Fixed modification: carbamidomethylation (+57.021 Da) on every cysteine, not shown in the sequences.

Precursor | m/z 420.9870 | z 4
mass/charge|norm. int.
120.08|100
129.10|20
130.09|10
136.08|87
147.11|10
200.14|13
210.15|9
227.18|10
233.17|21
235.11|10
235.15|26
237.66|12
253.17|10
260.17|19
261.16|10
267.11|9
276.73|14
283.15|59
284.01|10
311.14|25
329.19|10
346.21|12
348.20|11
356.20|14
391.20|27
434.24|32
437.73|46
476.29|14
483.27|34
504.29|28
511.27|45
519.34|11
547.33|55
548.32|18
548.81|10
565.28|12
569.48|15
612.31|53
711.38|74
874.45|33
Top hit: AKAYILFYVEHQAK, near certain, 99%
Modifications: none | Formula: C81H121N19O20 | Calculated monoisotopic mass: 1679.9035 Da | Precursor mass error: +9.1 ppm | Backbone bonds with an ion: 10 of 13 | Taxon: Homo sapiens | Neutral mass: 1679.919 Da
Fragment annotation: 120.08 = Imm-F; 129.10 = y1-H2O+; 130.09 = y1-NH3+; 136.08 = Imm-Y; 147.11 = y1+; 200.14 = b2+; 227.18 = IL internal; 233.17 = LF-CO internal; 235.11 = AY internal; 253.17 = b3-H2O+; 261.16 = LF internal; 267.11 = EH internal; 283.15 = FY-CO internal; 311.14 = FY internal; 329.19 = y3-NH3+; 346.21 = y3+; 348.20 = AYI internal; 356.20 = y6++; 434.24 = b4+; 437.73 = y7++; 476.29 = KAYI internal; 483.27 = y4+; 511.27 = y8++; 519.34 = a5+; 547.33 = b5+; 612.31 = y5+; 711.38 = y6+; 874.45 = y7+

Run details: The sample was obtained from Homo sapiens. Digested with trypsin. How were the ions fragmented? By HCD.